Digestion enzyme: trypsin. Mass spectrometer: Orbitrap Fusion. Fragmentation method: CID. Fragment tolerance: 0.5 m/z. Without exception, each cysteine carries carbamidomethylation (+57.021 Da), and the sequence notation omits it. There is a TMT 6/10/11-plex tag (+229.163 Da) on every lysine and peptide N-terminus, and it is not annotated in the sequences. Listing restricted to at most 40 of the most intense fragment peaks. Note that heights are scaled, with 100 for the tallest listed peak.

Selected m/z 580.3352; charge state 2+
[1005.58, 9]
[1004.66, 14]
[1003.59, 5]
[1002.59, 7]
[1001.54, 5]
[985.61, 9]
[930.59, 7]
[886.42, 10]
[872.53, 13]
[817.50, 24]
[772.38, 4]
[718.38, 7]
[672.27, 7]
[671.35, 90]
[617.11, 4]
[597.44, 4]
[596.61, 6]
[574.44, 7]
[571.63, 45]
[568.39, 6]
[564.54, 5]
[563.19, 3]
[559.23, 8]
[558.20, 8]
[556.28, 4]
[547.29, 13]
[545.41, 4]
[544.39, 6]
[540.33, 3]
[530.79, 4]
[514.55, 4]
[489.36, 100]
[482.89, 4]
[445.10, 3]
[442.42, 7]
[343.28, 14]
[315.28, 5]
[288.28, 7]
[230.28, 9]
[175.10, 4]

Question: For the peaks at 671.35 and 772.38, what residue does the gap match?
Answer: The difference is 101.03, which corresponds to threonine (T), residue mass 101.05.

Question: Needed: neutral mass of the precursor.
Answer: Using (m/z − 1.00728) × 2, the mass is 1158.656 Da.

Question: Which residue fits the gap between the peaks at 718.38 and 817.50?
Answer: The spacing comes out at 99.12. That corresponds to valine (V), residue mass 99.07.

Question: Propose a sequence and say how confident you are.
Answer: IVNDTNVR
Conf.: almost certain, 99%

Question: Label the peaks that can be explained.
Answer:
- y1, 175.10
- a1, 315.28
- b1, 343.28
- b2, 442.42
- y4, 489.36
- b3, 556.28
- precursor-H2O^2, 571.63
- b4, 671.35
- b4 iso1, 672.27
- y6, 718.38
- b5, 772.38
- y7, 817.50
- b6, 886.42
- b7, 985.61